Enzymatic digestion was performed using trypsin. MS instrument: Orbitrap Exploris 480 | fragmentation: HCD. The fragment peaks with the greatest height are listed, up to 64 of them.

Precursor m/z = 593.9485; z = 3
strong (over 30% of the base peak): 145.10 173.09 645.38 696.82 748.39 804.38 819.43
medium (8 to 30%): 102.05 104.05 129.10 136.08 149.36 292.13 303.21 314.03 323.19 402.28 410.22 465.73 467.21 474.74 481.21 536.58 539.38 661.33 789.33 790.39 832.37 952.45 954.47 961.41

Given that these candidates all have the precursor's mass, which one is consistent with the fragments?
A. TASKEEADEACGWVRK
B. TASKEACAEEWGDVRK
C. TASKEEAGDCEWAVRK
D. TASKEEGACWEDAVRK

Option A.

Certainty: confident
Peak identities: y_2 303.21, y_3 402.28, y_5 645.38, y_5^2 323.19, y_6 748.39, y_7 819.43, y_7^2 410.22, y_8^2 474.74, y_12^2 696.82, y_14^2 804.38, b_2 173.09, b_8 832.37, b_9 961.41, b_9^2 481.21, y_1-18 129.10, y_8-18^2 465.73, a_2 145.10, imm. E 102.05